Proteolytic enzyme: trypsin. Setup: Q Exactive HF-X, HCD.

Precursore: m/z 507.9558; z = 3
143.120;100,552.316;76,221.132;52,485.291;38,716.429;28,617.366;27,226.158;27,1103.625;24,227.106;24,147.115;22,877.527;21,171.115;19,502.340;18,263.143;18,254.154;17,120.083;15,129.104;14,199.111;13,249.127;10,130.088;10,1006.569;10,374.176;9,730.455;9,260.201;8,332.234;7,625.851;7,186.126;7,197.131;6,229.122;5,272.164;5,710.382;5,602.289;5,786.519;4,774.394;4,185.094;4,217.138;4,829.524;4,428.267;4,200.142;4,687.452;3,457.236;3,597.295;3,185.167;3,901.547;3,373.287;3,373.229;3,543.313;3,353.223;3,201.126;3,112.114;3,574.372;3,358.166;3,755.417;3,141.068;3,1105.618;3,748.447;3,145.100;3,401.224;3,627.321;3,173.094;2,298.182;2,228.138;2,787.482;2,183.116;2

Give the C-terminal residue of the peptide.
Lysine, written K.

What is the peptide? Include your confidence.
GITFPEFIDGIGKK
P(correct): 99%

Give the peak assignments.
120.083 F immonium; 129.104 y1-H2O+; 130.088 y1-NH3+; 143.120 a2+; 147.115 y1+; 171.115 b2+; 186.126 int. GK; 199.111 int. PE-CO; 201.126 int. ID-CO; 221.132 int. TF-CO; 227.106 int. PE; 228.138 int. GIG; 229.122 int. ID; 249.127 int. TF; 254.154 b3-H2O+; 272.164 b3+; 332.234 y3+; 374.176 int. FPE; 401.224 b4-H2O+; 502.340 y5+; 543.313 y10-H2O++; 552.316 y10++; 602.289 int. PEFID; 617.366 y6+; 625.851 y11++; 627.321 b6-H2O+; 730.455 y7+; 774.394 b7-H2O+; 877.527 y8+; 1006.569 y9+; 1103.625 y10+

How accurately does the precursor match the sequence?
With a calculated m/z of 507.9486, the error comes to +14.2 ppm.